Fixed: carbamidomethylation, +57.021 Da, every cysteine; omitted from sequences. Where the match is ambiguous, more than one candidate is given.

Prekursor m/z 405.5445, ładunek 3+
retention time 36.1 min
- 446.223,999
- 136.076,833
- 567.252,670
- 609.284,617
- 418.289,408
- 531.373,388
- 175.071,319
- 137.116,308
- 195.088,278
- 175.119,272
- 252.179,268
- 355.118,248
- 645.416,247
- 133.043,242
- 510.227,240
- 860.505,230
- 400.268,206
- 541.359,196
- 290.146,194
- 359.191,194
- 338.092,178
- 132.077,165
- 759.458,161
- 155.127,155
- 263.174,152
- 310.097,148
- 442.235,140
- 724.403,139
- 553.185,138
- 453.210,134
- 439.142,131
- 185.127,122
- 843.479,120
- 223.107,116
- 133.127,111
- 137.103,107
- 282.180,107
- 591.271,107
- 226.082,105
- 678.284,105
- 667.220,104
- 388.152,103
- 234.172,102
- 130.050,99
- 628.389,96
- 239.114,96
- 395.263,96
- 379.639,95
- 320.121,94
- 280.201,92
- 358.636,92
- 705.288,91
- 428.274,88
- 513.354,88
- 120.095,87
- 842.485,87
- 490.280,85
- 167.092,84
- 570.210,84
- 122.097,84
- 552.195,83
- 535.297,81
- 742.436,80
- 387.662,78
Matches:
- CGHTNNLR[+10.0083]PK[+8.0142], 99%
Formula: C36[13C]12H81N13[15N]6O15S
Calculated monoisotopic mass: 1213.6105 Da
Precursor error: +1.0 ppm
Intensity explained: 29%
Backbone bonds with an ion: 7 of 9
Protein: Ubiquitin-ribosomal protein eL40 fusion protein (UBA52, P62987)
Position in protein: 115-124
Taxon: Homo sapiens
Precursor neutral mass: 1213.612 Da
Residues the ladder does not order: C1-H3
Assigned peaks:
a1 133.043
y1-H2O 137.116
y1 155.127
y2-H2O 234.172
y2 252.179
b3 355.118
y3 418.289
y8-H2O++ 490.280
y4 531.373
b5-H2O 552.195
b5-NH3 553.185
b5 570.210
y5-NH3 628.389
y5 645.416
b6-NH3 667.220
y6-NH3 742.436
y6 759.458
y7-NH3 843.479
y7 860.505

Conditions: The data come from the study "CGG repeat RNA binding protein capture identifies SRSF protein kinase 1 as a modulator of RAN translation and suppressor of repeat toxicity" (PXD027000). The sample comes from Homo sapiens. Triplex SILAC HEK293T, PP7-tagged RNA baits captured with PCP-3xFLAG on M2 FLAG beads; on-bead DTT reduction and trypsin digestion; 50 cm PepMap C18 nano-LC, 180 min gradient; Orbitrap Fusion. The sample: strain: HEK293T; material: cells; extract: FLAG pull-down of PP7-tagged RNA. Digest: trypsin. MS instrument: Orbitrap Fusion | fragmentation: HCD.